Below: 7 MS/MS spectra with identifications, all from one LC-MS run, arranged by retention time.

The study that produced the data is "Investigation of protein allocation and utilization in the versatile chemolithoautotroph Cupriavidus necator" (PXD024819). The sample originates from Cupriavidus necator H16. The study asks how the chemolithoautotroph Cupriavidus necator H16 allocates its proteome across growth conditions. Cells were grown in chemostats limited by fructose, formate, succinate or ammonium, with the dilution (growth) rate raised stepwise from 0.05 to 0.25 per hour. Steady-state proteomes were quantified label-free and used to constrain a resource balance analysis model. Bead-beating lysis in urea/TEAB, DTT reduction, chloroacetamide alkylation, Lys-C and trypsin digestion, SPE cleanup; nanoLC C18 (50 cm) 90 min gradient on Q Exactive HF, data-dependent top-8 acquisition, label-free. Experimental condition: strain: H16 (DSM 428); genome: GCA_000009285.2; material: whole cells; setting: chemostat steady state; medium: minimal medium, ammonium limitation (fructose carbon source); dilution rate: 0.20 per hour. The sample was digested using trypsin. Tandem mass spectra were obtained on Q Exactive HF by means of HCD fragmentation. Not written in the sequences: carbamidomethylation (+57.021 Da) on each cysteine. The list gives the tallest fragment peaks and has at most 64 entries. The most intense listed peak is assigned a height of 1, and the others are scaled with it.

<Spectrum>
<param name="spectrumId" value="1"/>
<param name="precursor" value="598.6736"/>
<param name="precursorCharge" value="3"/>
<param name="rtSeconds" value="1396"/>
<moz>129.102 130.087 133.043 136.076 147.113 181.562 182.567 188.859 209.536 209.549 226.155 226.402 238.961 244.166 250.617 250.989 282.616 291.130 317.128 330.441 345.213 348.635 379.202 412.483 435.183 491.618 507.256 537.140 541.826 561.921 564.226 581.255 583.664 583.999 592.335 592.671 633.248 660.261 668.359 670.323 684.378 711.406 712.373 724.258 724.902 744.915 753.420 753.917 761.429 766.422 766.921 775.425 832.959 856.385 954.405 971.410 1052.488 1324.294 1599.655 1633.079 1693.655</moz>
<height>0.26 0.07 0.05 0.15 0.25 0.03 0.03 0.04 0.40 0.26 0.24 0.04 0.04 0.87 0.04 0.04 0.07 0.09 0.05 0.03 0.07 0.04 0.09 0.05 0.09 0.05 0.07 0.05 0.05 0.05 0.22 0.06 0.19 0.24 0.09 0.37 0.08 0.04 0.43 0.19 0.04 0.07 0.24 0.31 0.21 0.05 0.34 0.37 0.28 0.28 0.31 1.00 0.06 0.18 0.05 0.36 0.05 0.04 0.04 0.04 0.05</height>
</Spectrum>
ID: RQQVAEPLRQEITPK via the M+1 peak 0.90
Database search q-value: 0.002
Residues whose order the peaks leave open: R1-E6, P7-E11
Labelled peaks:
129.10 y1-H2O
130.09 y1-NH3
147.11 y1
226.16 y2-H2O
244.17 y2
345.21 y3
592.34 p-H2O 3+
592.67 p-H2O 3+ isotope
668.36 b11 2+
684.38 a6
712.37 b6
724.90 b12 2+
766.42 b13-H2O 2+
766.92 b13-H2O 2+ isotope
775.43 b13 2+

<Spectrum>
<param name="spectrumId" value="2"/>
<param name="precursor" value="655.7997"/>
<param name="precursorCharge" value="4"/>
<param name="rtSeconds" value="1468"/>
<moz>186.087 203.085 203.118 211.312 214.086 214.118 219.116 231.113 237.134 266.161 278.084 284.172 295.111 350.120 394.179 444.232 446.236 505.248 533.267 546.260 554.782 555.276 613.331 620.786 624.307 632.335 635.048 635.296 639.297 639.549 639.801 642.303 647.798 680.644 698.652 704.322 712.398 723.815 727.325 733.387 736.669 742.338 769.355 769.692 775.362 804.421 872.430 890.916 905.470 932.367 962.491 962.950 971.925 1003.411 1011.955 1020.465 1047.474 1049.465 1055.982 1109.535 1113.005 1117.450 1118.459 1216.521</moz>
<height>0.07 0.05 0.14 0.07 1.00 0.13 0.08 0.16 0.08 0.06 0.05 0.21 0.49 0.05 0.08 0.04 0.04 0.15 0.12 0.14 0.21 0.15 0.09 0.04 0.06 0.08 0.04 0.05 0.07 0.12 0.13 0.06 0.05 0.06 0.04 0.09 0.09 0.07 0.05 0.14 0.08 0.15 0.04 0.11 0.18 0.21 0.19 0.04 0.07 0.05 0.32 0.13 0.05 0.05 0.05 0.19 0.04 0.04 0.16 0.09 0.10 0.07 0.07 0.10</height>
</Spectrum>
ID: FM(+15.99)VNADGSTGERNDVHCVSIEHK via the M+2 peak 0.99
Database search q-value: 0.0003
Residues whose order the peaks leave open: F1-M2, G7-S8, T9-D14, S19-E21, H22-K23
Labelled peaks:
231.11 b2-CH4SO
266.16 y2-H2O
284.17 y2
295.11 b2
394.18 b3
505.25 y8 2+
554.78 y9 2+
613.33 y5
639.30 p-CH4SO 4+
639.55 p-CH4SO 4+ isotope
639.80 p-CH4SO 4+ 2nd isotope
642.30 y17 3+
680.64 y18 3+
704.32 y19 3+
712.40 y6
742.34 y20 3+
775.36 y21 3+
872.43 y7
890.92 y15 2+
962.95 y17 2+
1011.96 y18-NH3 2+
1020.47 y18 2+
1047.47 y19-NH3 2+
1055.98 y19 2+
1113.01 y20 2+

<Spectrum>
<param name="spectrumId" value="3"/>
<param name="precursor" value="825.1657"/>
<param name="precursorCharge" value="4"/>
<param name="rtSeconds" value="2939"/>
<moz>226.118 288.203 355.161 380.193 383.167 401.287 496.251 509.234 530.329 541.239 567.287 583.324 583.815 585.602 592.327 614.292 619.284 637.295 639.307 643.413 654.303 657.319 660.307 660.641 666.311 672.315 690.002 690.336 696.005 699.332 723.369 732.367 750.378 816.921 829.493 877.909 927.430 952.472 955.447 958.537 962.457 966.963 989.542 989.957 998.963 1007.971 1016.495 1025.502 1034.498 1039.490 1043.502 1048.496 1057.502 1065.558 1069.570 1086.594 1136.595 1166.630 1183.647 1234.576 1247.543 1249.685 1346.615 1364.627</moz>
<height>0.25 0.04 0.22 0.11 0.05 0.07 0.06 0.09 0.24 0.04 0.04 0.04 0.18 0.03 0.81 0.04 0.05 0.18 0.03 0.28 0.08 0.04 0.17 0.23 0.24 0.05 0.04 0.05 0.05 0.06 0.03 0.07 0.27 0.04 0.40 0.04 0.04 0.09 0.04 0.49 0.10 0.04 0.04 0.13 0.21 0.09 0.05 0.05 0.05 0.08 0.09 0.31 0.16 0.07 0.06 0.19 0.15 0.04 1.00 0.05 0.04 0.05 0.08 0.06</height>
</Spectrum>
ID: EIHEQIPDTHLVM(+15.99)HGSSSVPQEWLEIIR via the M+1 peak 0.99
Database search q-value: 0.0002
Residues whose order the peaks leave open: E1-H3, P7-D8, T9-S16, I27-R28
Labelled peaks:
226.12 internal-PQ
288.20 y2
355.16 internal-PQE
380.19 b3
401.29 y3
509.23 b4
530.33 y4
541.24 internal-PQEW
583.32 y9-H2O 2+
583.82 y9-NH3 2+
592.33 y9 2+
614.29 b16 3+
619.28 b5-H2O
637.30 b5
643.41 y5
672.32 b18 3+
732.37 b6-H2O
750.38 b6
829.49 y6
955.45 b17-H2O 2+
958.54 y7
962.46 b8
998.96 b18-H2O 2+
1007.97 b18 2+
1048.50 b19-H2O 2+
1057.50 b19 2+
1069.57 y8-NH3
1086.59 y8
1166.63 y9-NH3
1183.65 y9
1234.58 b22 2+

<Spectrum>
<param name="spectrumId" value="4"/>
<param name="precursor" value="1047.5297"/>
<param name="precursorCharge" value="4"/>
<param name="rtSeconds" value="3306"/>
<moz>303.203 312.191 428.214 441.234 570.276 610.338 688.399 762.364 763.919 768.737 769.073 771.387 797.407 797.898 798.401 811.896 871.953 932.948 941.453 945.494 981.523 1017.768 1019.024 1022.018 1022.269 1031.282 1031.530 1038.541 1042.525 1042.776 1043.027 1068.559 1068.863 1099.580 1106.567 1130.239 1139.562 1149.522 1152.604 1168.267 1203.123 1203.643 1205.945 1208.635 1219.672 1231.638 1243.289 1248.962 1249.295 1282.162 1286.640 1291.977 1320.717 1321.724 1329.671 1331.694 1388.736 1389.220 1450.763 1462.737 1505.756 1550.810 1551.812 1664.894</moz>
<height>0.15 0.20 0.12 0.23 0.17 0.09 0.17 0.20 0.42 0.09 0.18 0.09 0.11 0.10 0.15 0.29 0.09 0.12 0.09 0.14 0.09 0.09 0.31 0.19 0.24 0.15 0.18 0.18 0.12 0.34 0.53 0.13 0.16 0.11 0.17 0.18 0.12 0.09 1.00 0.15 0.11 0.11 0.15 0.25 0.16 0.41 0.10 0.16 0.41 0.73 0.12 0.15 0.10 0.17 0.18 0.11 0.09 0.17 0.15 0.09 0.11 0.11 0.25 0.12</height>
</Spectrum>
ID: TPLEENLALGHSM(+15.99)NVTGTPAVFFTDGTRIPGAADVATLER via the M+2 peak 0.98
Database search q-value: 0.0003
Residues whose order the peaks leave open: T1-P2, N6-L7, S12-N14, P19-A20, T24-D25, G26-I29, P30-G31, A32-D34, V35-R40
Labelled peaks:
312.19 b3
428.21 internal-ENLA
441.23 b4
570.28 b5
688.40 y6
762.36 b14 2+
763.92 y15 2+
768.74 y22 3+
769.07 y22 3+ isotope
797.41 b7
811.90 b15 2+
871.95 y17 2+
932.95 b18-NH3 2+
941.45 b18 2+
945.49 y9
981.52 b9
1019.02 y19 2+
1038.54 b10
1042.53 p-H2O 4+
1042.78 p-NH3 4+
1043.03 p-NH3 4+ isotope
1068.56 y20 2+
1068.86 y31 3+
1099.58 y11
1106.57 y32 3+
1130.24 y33 3+
1139.56 b22-H2O 2+
1152.60 y22 2+
1203.12 y23 2+
1205.95 y35 3+
1231.64 y24 2+
1248.96 y36 3+
1249.30 y36 3+ isotope
1282.16 y25 2+
1291.98 y37 3+
1329.67 y38 3+
1331.69 y26 2+
1505.76 y29 2+

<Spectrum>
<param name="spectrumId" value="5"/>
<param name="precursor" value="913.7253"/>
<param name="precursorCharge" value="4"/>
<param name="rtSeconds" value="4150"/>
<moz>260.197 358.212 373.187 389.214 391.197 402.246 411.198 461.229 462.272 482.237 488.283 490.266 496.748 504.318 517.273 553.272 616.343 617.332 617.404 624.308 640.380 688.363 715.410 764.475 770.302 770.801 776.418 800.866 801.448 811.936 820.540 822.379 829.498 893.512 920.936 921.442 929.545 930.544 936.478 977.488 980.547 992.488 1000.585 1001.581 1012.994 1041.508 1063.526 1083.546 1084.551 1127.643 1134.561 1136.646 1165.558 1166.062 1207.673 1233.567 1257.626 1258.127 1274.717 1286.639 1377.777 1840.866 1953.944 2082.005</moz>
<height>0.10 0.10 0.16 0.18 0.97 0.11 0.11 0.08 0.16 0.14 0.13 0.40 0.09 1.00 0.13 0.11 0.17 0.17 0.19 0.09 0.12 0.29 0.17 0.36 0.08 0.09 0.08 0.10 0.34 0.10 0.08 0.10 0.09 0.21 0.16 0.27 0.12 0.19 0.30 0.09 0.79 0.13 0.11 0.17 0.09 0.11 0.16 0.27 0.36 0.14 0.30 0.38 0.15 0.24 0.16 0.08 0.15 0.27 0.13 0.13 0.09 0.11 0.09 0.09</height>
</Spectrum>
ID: INYVPFQGGGEASASIMGGHVTVGIAGVSEFLPFIK via the M+2 peak 0.90
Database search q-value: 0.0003
Residues whose order the peaks leave open: I1-Y3, P5-V23, G27-V28, P33-F34, I35-K36
Labelled peaks:
260.20 y2
358.21 internal-FLP
373.19 b3-H2O
391.20 b3
462.27 a4
490.27 b4
504.32 y4
617.40 y5
764.48 y6
893.51 y7
980.55 y8
1165.56 b24 2+
1166.06 b24 2+ isotope
1207.67 y11
1257.63 b26 2+
1258.13 b26 2+ isotope
1377.78 y13

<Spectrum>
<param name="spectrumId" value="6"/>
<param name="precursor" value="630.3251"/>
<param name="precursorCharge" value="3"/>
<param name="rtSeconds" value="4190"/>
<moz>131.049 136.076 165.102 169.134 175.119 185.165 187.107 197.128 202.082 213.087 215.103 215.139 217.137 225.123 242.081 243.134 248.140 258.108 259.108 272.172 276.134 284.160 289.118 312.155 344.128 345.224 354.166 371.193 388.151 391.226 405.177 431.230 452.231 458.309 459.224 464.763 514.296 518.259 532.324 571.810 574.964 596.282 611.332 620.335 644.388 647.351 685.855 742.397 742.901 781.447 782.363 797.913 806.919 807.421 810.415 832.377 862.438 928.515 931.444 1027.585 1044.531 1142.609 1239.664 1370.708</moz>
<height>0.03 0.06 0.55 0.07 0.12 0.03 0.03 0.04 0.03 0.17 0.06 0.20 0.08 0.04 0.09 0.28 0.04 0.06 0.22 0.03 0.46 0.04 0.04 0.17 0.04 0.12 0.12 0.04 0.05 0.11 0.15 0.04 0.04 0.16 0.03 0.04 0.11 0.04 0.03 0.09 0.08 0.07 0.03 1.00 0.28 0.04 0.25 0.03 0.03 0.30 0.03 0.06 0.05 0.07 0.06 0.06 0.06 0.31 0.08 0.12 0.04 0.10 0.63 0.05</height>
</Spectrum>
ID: FQELMPDVFHWLGIR via the M+1 peak 0.99
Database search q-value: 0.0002
Residues whose order the peaks leave open: F1-Q2, G13-I14
Labelled peaks:
175.12 y1
187.11 internal-DV-CO
213.09 internal-PD
215.10 internal-DV
215.14 internal-EL-CO
225.12 internal-EL-H2O
243.13 internal-EL
248.14 a2
258.11 internal-QE
259.11 b2-NH3
276.13 b2
312.16 internal-PDV
344.13 internal-MPD
345.22 y3
371.19 internal-QEL
388.15 b3-NH3
391.23 y6 2+
405.18 b3
458.31 y4
459.22 internal-PDVF
464.76 y7 2+
514.30 y8 2+
518.26 b4
571.81 y9 2+
596.28 internal-PDVFH
611.33 y10-H2O 2+
620.34 y10 2+
644.39 y5
685.86 y11 2+
742.40 y12 2+
742.90 y12 2+ isotope
781.45 y6
782.36 internal-PDVFHW
797.91 y13-H2O 2+
806.92 y13 2+
807.42 y13 2+ isotope
862.44 y14-NH3 2+
928.52 y7
1027.59 y8
1142.61 y9
1239.66 y10
1370.71 y11

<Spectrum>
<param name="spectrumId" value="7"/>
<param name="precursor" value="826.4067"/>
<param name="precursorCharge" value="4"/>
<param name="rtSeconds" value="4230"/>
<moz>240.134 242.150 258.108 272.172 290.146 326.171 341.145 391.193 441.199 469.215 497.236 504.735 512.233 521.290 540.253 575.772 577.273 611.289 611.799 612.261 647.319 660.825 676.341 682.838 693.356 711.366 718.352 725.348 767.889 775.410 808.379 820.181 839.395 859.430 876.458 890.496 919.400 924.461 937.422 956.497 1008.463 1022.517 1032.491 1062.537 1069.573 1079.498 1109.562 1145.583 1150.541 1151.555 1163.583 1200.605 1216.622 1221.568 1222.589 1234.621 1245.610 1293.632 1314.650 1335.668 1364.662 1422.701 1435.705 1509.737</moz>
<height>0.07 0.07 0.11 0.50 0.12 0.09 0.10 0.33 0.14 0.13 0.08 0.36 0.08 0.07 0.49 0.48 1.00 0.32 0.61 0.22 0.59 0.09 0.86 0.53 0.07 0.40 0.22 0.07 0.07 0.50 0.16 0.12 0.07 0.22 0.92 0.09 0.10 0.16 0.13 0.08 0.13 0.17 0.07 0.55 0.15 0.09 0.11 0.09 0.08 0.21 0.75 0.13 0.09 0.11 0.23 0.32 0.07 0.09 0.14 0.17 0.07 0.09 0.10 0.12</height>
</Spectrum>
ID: ITPQDGVDPVEAAAAVAGESSTATWTVVWTDR via the M+2 peak 0.99
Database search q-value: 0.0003
Residues whose order the peaks leave open: I1-V7, D8-V10, V16-E19, D31-R32
Labelled peaks:
242.15 internal-AAV
258.11 internal-AGE
290.15 y2
326.17 internal-PVE
341.15 internal-PQD
391.19 y3
441.20 internal-DPVE
497.24 internal-PQDGV
577.27 y4
612.26 internal-PQDGVD
676.34 y5
693.36 b7-H2O
711.37 b7
775.41 y6
808.38 b8-H2O
839.40 y15-H2O 2+
859.43 y7-NH3
876.46 y7
1022.52 b10
1062.54 y8
1145.58 y9-H2O
1151.56 b11
1163.58 y9
1216.62 y10-H2O
1222.59 b12
1234.62 y10
1293.63 b13
1335.67 y11
1364.66 b14
1422.70 y12
1435.71 b15
1509.74 y13